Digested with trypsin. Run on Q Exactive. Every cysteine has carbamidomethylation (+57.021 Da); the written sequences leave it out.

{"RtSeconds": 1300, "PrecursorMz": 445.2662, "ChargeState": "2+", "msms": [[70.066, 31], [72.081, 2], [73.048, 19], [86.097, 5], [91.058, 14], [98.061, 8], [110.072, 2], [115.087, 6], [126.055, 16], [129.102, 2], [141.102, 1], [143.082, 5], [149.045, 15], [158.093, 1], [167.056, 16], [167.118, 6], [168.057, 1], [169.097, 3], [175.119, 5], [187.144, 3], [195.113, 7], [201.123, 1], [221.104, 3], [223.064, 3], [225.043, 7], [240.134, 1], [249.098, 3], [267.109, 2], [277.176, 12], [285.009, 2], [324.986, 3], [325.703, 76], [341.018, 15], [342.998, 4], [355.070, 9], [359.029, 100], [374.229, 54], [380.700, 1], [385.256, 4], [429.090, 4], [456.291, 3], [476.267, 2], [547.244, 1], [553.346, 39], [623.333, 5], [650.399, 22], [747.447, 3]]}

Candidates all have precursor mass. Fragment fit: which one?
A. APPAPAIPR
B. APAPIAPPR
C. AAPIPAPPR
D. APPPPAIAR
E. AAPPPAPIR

The answer is E. The number of matched b and y ions is 6 for A, 7 for B, 7 for C, 2 for D and 11 for E.

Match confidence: 99%
Interpreted peaks:
m/z 70.066: imm(P)
m/z 86.097: imm(L/I)
m/z 115.087: a2
m/z 141.102: int. AP-CO
m/z 143.082: b2
m/z 158.093: y1-NH3
m/z 167.118: int. PP-CO
m/z 169.097: int. AP
m/z 175.119: y1
m/z 195.113: int. PP
m/z 240.134: b3
m/z 277.176: y5++
m/z 325.703: y6++
m/z 374.229: y7++
m/z 385.256: y3
m/z 456.291: y4
m/z 553.346: y5
m/z 650.399: y6
m/z 747.447: y7